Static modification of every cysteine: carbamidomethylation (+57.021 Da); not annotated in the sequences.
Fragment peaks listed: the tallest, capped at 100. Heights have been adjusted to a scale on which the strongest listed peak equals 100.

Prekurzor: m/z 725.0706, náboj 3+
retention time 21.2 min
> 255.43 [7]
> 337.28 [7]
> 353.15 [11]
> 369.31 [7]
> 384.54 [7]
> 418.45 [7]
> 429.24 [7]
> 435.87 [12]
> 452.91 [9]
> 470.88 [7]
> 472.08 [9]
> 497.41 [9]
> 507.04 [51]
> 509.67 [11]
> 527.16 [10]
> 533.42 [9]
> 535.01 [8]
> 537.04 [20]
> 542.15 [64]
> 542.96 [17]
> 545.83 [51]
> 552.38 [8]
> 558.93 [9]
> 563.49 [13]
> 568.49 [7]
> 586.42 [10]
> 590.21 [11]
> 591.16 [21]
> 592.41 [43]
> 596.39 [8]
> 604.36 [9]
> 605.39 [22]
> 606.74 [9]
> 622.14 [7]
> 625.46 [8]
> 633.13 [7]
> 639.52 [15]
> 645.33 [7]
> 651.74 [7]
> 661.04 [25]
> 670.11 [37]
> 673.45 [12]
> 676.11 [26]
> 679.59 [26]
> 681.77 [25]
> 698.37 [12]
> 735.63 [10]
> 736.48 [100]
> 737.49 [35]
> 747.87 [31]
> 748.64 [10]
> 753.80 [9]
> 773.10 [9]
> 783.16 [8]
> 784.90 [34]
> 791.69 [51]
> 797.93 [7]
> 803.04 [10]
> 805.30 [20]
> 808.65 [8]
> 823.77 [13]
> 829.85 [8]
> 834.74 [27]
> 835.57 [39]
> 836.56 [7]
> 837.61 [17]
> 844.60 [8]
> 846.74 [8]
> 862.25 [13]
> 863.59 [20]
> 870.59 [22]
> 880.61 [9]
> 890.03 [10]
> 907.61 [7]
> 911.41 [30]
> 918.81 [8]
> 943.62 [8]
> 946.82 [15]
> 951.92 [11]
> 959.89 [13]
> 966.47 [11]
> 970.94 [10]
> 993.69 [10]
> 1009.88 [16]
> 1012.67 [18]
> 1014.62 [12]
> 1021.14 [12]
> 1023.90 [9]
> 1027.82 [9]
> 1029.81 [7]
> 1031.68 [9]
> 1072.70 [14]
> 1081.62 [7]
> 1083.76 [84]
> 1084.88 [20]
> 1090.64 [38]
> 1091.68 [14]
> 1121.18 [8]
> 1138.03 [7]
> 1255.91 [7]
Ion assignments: 592.41 y6; 736.48 y8 +GS; 835.57 y9 +V; 418.45 y9++; 993.69 y11 +SA; 497.41 y11++; 1090.64 y12 +P; 545.83 y12++; 784.90 y18++; 605.39 b6; 870.59 b9 +PPA; 435.87 b9++; 1012.67 b11 +AA; 507.04 b11++; 1083.76 b12 +A; 542.15 b12++; 591.16 b13++ +P; 670.11 b15++ +SA; 747.87 b17++ +VG; 791.69 b18++ +S; 911.41 b21++ +PAA; 946.82 b22++ +A; 533.42 b12-H2O++; 625.46 b14-H2O++; 661.04 b15-H2O++; 737.49 y8 M+1; 836.56 y9 M+1; 1084.88 b12 M+1; 1091.68 y12 M+1
ID: R[Label:13C(6)15N(4)]APAAQPPAAAAPSAVGSPAAAPR[Label:13C(6)15N(4)] (very strong, 99%)
Calculated monoisotopic mass: 2172.1667 Da
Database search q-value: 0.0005
Neutral mass: 2172.190 Da
Stretches of unproven order: R1-Q6, P7-A9, S14-A15, P19-A21, P23-R24

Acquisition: Taxonomy: Mus musculus. Sample details: material: embryonic stem cells; silac mix: empty vector IP (light) vs Tet1 FLAG IP (heavy). The proteins had been digested by trypsin. The measurements used LTQ Orbitrap Velos as the mass spectrometer and CID for fragmentation. Fragment tolerance: 0.5 m/z.